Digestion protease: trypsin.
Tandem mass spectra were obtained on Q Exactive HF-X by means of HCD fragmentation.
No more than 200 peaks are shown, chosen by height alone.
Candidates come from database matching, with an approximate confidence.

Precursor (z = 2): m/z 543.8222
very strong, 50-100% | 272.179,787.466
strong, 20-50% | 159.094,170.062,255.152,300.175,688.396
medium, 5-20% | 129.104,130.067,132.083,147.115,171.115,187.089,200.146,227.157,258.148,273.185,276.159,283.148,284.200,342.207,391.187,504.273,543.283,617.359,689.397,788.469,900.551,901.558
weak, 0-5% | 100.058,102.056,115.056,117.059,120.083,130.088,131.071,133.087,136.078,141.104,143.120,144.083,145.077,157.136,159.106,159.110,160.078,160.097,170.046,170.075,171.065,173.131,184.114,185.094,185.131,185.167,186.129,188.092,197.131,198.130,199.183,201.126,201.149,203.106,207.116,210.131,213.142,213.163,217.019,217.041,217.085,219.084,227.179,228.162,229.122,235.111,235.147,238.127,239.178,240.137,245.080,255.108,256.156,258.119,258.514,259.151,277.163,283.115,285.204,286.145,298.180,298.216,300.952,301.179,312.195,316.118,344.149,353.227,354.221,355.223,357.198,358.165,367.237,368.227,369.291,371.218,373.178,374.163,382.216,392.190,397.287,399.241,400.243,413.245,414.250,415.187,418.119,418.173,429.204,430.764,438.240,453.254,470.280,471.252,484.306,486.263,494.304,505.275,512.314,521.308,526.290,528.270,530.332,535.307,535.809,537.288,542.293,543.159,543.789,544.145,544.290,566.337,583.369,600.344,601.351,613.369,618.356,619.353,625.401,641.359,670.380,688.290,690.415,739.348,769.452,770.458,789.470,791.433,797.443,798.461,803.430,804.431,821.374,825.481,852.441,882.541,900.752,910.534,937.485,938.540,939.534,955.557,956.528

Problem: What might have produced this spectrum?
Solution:
1. WIVALLDEK (confidence 0.99)

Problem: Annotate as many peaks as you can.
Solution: 272.179 (a2), 787.466 (y7), 159.094 (immonium W), 688.396 (y6), 300.175 (b2), 788.469 (y7 13C), 276.159 (y2), 391.187 (y3), 900.551 (y8), 504.273 (y4), 284.200 (int IVA), 617.359 (y5), 258.148 (y2-18), 273.185 (a2 13C), 342.207 (int LLD), 689.397 (y6 13C), 147.115 (y1), 129.104 (y1-18), 171.115 (int VA), 901.558 (y8 13C), 535.307 (precursor-17^2), 397.287 (int IVAL), 399.241 (b3), 143.120 (int VA-28), 185.131 (int AL), 413.245 (int ALLD), 130.088 (y1-17), 301.179 (b2 13C), 157.136 (int AL-28), 185.167 (int IV-28), 199.183 (int LL-28), 373.178 (y3-18), 535.809 (precursor-17^2 13C), 505.275 (y4 13C), 486.263 (y4-18), 358.165 (int LDE), 229.122 (int LD), 227.179 (int LL), 392.190 (y3 13C), 789.470 (y7 13C2), 471.252 (int LLDE), 769.452 (y7-18), 470.280 (b4), 298.216 (int ALL), 213.163 (int IV), 285.204 (int IVA 13C), 245.080 (int DE), 277.163 (y2 13C), 201.126 (int LD-28), 414.250 (int ALLD 13C), 670.380 (y6-18), 770.458 (y7-18 13C), 102.056 (immonium E), 882.541 (y8-18), 374.163 (y3-17), 217.085 (int DE-28), 583.369 (b5), 259.151 (y2-18 13C), 400.243 (b3 13C)

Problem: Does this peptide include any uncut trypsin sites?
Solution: None present.

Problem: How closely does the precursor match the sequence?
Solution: Expected m/z 543.8133; deviation +16.3 ppm.